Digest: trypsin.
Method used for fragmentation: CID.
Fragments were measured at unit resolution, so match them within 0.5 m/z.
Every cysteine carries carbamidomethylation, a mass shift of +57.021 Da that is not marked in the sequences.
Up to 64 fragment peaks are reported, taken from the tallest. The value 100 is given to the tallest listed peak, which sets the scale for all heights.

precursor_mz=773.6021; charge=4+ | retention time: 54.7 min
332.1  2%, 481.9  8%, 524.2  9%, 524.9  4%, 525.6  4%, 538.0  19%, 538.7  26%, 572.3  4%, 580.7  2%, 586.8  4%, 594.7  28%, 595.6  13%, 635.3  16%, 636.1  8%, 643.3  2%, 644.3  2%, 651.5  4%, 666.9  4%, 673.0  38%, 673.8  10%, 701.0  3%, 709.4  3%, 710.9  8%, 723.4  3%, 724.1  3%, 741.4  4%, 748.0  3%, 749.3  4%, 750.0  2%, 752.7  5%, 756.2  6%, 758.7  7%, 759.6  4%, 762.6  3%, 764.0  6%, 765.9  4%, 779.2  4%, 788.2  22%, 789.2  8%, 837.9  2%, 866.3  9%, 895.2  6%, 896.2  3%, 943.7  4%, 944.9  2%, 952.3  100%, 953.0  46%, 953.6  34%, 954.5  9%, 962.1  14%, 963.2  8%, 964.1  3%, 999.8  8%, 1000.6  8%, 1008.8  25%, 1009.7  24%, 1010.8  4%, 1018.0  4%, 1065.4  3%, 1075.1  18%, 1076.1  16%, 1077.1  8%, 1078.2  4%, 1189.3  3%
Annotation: 788.2 [y14 2+], 837.9 [y15 2+ +V], 866.3 [y16 2+ +G], 952.3 [y18 2+ +N[Deamidated]G], 635.3 [y18 3+], 1008.8 [y19 2+ +I], 673.0 [y19 3+], 1065.4 [y20 2+ +I], 962.1 [b9], 1075.1 [b10 +I], 538.0 [b10 2+], 594.7 [b11 2+ +I], 758.7 [b15 2+], 963.2 [b9 M+1]
Top hit: VPGYGLCTNIIN[Deamidated]GGVECGGNGPDDRVEDR, 70%